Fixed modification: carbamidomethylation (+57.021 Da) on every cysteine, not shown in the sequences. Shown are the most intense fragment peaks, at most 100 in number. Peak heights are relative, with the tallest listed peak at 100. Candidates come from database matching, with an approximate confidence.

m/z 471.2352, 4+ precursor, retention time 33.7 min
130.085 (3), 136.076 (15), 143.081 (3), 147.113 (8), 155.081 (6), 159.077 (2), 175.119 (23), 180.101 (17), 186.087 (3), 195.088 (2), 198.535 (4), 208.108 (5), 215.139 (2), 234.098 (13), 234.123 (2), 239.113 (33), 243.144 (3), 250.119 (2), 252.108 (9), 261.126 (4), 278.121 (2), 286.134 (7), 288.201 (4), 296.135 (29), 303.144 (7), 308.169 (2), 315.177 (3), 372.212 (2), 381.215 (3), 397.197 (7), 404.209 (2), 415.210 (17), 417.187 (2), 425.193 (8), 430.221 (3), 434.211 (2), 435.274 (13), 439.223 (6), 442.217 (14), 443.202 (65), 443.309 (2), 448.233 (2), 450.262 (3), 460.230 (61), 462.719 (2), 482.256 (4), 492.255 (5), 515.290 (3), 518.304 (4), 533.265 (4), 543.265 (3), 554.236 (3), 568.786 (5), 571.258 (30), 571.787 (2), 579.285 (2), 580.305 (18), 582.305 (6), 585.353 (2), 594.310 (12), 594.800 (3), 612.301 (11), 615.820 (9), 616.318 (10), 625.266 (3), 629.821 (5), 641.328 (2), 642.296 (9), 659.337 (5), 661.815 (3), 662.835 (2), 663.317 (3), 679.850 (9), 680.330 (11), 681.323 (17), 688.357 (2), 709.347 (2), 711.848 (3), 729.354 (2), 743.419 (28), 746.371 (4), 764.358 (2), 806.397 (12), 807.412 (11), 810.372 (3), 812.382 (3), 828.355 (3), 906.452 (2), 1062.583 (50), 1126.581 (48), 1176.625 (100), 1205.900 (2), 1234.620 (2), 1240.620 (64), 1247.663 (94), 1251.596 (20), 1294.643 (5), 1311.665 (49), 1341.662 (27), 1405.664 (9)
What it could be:
* HTGFQANYRPQM[Oxidation]FIR (confidence 0.99)
Modifications: oxidation on M12
Share of listed intensity explained: 63%
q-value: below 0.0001
Protein: Elongation factor Tu (SMACR_02588, A0A8S8ZRP3)
Position in protein: 411-425
Order taken from the database: H1-T2, P10-Q11
Annotated peaks: 136.08 is imm. Y | 175.12 is y(1) | 239.11 is b(2) | 278.12 is b(3)-H2O | 286.13 is b(5)++ | 288.20 is y(2) | 296.14 is b(3) | 372.21 is y(6)-CH4SO++ | 404.21 is y(6)++ | 415.21 is a(4) | 425.19 is b(4)-H2O | 434.21 is b(11)+++ | 435.27 is y(3) | 443.20 is b(4) | 450.26 is y(7)-CH4SO++ | 482.26 is y(7)++ | 518.30 is y(4)-CH4SO | 543.27 is a(5) | 554.24 is b(5)-NH3 | 571.26 is b(5) | 582.31 is y(4) | 612.30 is y(9)-NH3++ | 625.27 is b(6)-NH3 | 642.30 is b(6) | 711.85 is y(11)-NH3++ | 743.42 is y(6)-CH4SO | 807.41 is y(6) | 1062.58 is y(8)-CH4SO | 1126.58 is y(8) | 1176.63 is y(9)-CH4SO | 1240.62 is y(9) | 1247.66 is y(10)-CH4SO | 1294.64 is y(10)-NH3 | 1311.67 is y(10)

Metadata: Sample origin: Sordaria macrospora. Proteins were subjected to digestion with trypsin.